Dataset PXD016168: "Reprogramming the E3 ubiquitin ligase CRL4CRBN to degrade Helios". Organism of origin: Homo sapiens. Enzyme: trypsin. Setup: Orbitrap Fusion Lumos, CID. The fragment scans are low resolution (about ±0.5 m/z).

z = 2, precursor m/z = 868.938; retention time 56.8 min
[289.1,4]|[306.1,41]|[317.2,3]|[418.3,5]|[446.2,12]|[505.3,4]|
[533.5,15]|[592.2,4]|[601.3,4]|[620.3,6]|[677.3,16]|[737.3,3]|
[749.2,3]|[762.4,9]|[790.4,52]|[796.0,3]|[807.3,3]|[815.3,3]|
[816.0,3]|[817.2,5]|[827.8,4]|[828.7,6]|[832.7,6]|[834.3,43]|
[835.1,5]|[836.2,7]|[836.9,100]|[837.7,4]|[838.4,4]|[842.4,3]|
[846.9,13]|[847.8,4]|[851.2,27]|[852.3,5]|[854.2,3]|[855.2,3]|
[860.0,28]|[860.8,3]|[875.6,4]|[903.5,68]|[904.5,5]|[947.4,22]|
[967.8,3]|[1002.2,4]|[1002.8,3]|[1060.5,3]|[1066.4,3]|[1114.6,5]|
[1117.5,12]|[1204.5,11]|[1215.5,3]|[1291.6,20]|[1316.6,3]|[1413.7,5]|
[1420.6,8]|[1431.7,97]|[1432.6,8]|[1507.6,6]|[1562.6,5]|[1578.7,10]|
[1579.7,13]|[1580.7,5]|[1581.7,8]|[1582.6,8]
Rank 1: [+229.1629]-SESSGILPNTTDMR
Assignment confidence: 0.99
Modifications: a TMT 6/10/11-plex tag on the N-terminus
Matched intensity: 61%
From protein: A-kinase anchor protein 1, mitochondrial (AKAP1, Q92667)
Location: 105-118
Organism: Homo sapiens
Peak assignments:
- 306.1: y2
- 317.2: b1
- 418.3: a2
- 446.2: b2
- 592.2: a4
- 620.3: b4
- 677.3: b5
- 737.3: y6
- 762.4: a6
- 790.4: b6
- 834.3: y7
- 860.0: p-18^2+
- 903.5: b7
- 904.5: b7 isotope
- 947.4: y8
- 1060.5: y9
- 1114.6: b9
- 1117.5: y10
- 1204.5: y11
- 1215.5: b10
- 1291.6: y12
- 1316.6: b11
- 1413.7: b12-18
- 1420.6: y13
- 1431.7: b12
- 1432.6: b12 isotope
- 1562.6: b13